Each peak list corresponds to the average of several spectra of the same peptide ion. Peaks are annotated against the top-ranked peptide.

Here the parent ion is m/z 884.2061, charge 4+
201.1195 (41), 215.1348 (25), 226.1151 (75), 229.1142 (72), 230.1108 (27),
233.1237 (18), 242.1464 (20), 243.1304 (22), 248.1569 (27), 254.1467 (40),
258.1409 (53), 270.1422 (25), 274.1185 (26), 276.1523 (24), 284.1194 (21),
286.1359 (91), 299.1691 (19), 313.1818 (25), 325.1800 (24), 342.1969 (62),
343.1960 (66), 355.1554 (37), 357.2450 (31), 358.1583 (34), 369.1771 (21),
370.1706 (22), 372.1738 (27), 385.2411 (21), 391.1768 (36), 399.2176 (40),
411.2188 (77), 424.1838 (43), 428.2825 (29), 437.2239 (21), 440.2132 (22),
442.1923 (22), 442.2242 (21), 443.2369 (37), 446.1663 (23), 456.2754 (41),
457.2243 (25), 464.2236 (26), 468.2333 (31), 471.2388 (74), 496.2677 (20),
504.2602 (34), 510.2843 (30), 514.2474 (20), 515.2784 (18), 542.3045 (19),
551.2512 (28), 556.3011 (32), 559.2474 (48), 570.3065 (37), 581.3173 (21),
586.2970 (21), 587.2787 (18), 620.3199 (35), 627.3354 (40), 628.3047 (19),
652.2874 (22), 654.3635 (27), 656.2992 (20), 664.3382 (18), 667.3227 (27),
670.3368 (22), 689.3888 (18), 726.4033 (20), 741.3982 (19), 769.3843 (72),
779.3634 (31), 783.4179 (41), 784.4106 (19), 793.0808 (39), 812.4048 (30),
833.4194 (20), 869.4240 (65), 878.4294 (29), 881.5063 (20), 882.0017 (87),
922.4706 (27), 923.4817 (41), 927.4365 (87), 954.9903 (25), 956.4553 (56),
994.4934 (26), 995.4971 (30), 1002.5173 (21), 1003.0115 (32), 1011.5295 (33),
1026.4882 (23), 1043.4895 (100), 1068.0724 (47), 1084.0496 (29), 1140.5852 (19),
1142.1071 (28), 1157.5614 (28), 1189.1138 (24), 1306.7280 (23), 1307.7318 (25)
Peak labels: 276.1523 = y2 +EK; 391.1768 = y3 +D; 504.2602 = y4 +L; 667.3227 = y5 +Y; 927.4365 = y7 +PY; 464.2236 = y7^2; 923.4817 = y17^2; 1002.5173 = y19^2 +SA; 1084.0496 = y20^2 +Y; 1140.5852 = y21^2 +L; 1189.1138 = y22^2 +P; 793.0808 = y22^3; 922.4706 = y25^3 +PQY; 286.1359 = b3 +DGI; 399.2176 = b4 +L; 559.2474 = b5 +C(cam); 656.2992 = b6 +P; 769.3843 = b7 +I; 994.4934 = b9 +PQ; 1157.5614 = b10 +Y; 258.1409 = a3; 628.3047 = a6; 741.3982 = a7; 242.1464 = internal GAL; 299.1691 = internal GGAL; 343.1960 = internal ASIA; 358.1583 = internal LDE; 385.2411 = internal SIAL; 424.1838 = internal PYY; 440.2132 = internal YYL; 652.2874 = internal PYYLD; 995.4971 = b9+i; 1003.0115 = y19^2+i
Peptide candidates:
1. DGILC(cam)PIPQYPLYSASIALHGGALVPYYLDEK	99%
Mods: carbamidomethylation on C5 | Theoretical neutral mass: 3532.7952 Da | Bonds covered: 16 of 31 | Residues whose order the peaks leave open: D1-I3, P8-Q9, S14-A15, S16-V25, P26-Y27, E31-K32

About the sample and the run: Organism of origin: Zea mays. Ions fragmented via CID.